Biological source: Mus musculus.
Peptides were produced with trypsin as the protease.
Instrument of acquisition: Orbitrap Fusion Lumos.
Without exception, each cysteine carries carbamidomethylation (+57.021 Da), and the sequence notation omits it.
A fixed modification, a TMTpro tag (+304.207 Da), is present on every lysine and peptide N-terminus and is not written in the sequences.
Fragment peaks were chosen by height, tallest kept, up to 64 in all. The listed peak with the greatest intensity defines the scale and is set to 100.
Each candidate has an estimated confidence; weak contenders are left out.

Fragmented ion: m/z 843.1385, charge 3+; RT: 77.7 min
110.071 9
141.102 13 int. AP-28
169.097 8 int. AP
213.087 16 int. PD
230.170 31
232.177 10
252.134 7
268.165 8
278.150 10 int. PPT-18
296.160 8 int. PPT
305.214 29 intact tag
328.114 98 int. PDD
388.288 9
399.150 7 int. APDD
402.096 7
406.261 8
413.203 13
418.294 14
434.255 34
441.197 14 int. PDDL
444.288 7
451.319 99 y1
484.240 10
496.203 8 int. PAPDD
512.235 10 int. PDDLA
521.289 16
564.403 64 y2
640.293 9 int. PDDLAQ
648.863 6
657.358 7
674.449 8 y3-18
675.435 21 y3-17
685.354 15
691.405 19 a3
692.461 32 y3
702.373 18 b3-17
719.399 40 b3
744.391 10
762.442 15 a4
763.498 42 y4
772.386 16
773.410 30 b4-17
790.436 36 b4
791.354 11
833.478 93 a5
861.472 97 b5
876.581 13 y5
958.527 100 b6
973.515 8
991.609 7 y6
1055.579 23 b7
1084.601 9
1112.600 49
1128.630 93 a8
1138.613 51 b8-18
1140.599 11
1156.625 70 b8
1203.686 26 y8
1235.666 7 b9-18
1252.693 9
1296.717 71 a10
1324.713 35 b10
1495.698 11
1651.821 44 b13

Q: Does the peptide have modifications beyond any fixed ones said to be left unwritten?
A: Negative.

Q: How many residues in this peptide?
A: Length: 18 residues.

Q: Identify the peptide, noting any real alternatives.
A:
1. REEAAPPTPAPDDLAQLK	very strong

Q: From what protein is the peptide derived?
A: Protein LYRIC (Mtdh, Q80WJ7), residues 89 to 106.

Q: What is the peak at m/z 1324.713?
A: The m/z 1324.713 peak is b10, meaning the first 10 residues (REEAAPPTPA), charge 1+.